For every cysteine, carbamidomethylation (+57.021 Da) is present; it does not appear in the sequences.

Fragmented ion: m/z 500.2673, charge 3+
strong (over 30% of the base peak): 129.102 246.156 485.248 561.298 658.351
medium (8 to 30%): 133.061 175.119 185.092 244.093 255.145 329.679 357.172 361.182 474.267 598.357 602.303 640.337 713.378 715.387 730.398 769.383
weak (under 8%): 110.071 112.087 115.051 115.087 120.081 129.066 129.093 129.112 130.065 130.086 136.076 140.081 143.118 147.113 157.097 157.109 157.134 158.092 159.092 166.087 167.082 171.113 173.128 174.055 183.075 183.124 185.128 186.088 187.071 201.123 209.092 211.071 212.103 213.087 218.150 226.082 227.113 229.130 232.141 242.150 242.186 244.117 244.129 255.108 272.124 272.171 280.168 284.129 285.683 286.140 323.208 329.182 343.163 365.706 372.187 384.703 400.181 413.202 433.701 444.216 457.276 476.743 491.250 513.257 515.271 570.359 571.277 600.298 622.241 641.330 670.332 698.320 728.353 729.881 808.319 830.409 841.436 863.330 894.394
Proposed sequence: LKDAGIDQPSIDAR
Confidence: firm, 98%
Formula: C63H107N19O23
Monoisotopic mass: 1497.7787 Da
Intensity explained: 54%
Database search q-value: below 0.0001
Precursor neutral mass: 1497.780 Da
Ion assignments: [(175.119, "y1"), (246.156, "y2"), (361.182, "y3"), (474.267, "y4"), (561.298, "y5"), (658.351, "y6"), (329.679, "y6(2+)"), (242.186, "b2"), (598.357, "b6"), (713.378, "b7"), (841.436, "b8"), (157.109, "y1-18"), (158.092, "y1-17"), (229.130, "y2-17"), (640.337, "y6-18"), (641.330, "y6-17"), (769.383, "y7-17"), (384.703, "y7-18(2+)"), (570.359, "a6"), (129.066, "int AG"), (143.118, "int GI-28"), (157.097, "int PS-28"), (167.082, "int PS-18"), (171.113, "int GI"), (173.128, "int SI-28"), (185.092, "int PS"), (187.071, "int DA"), (201.123, "int SI"), (242.150, "int AGI"), (244.093, "int DQ"), (244.129, "int KD"), (286.140, "int GID"), (372.187, "int KDAG"), (413.202, "int PSID"), (112.087, "immonium R-17"), (129.112, "immonium R")]

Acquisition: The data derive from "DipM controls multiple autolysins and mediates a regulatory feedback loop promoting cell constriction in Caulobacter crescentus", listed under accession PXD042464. Sample origin: Caulobacter vibrioides. Conditions of this sample: strain: NA1000 derivative; material: cells; extract: anti-FLAG co-immunoprecipitation after formaldehyde crosslinking. The protease used was trypsin. MS/MS on Q Exactive Plus, fragmentation by HCD.